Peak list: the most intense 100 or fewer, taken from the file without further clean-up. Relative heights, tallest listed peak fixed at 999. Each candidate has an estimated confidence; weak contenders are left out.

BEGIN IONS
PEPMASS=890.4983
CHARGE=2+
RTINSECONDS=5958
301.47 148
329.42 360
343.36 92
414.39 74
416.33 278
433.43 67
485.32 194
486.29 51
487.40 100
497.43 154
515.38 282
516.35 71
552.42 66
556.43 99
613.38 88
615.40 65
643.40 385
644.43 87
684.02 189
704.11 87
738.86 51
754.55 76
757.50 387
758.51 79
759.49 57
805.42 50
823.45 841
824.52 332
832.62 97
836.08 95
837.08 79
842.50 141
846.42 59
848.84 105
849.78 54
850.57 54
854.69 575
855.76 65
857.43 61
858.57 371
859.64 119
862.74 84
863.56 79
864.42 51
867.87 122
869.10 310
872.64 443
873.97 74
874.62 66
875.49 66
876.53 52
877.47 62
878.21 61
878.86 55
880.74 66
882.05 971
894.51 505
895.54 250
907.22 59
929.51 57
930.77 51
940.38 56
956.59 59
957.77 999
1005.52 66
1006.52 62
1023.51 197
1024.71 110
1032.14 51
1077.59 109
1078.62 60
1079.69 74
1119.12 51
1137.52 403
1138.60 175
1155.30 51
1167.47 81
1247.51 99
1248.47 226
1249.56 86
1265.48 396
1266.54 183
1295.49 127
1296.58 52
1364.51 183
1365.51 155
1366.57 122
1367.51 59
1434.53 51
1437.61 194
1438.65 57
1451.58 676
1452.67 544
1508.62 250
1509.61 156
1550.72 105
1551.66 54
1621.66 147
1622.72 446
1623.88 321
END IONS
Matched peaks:
| m/z | ion |
|---|---|
| 343.36 | y3 |
| 414.39 | y4 |
| 485.32 | y5 |
| 613.38 | y6 |
| 823.45 | y8 |
| 894.51 | y9 |
| 1023.51 | y10 |
| 1137.52 | y11 |
| 1265.48 | y12 |
| 1364.51 | y13 |
| 1451.58 | y14 |
| 329.42 | b1 |
| 416.33 | b2 |
| 515.38 | b3 |
| 643.40 | b4 |
| 757.50 | b5 |
| 957.77 | b7 |
| 1167.47 | b9 |
| 1295.49 | b10 |
| 1437.61 | b12 |
| 1508.62 | b13 |
| 877.47 | y9-NH3 |
| 1005.52 | y10-H2O |
| 497.43 | b3-H2O |
| 940.38 | b7-NH3 |
| 487.40 | a3 |
| 615.40 | a4 |
| 858.57 | a6 |
| 929.51 | a7 |
| 486.29 | y5+i |
| 516.35 | b3+i |
| 644.43 | b4+i |
| 758.51 | b5+i |
| 824.52 | y8+i |
| 895.54 | y9+i |
| 1138.60 | y11+i |
| 1266.54 | y12+i |
| 1296.58 | b10+i |
| 1365.51 | y13+i |
| 1438.65 | b12+i |
| 1452.67 | y14+i |
| 1509.61 | b13+i |
Ranking:
#1 [TMT6plex]-VSVQNEAPLQAAAPR - secure, 99%
Modifications: a TMT 6/10/11-plex tag on the N-terminus; Elemental formula: C74[13C]4H131N22[15N]O24; Precursor error: -1.2 ppm; Observed mass: 1778.982 Da; Stretches of unproven order: P8-L9, P14-R15

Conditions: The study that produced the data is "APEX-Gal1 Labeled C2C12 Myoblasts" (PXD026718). Species of origin: Mus musculus. Conditions of this sample: strain: C2C12; material: myoblast cells; treatment: APEX-galectin-1 proximity labeling; extract: streptavidin enrichment of biotinylated proteins. The sample was digested using trypsin. MS instrument: Orbitrap Fusion | fragmentation: CID. Fragment tolerance: 0.5 m/z.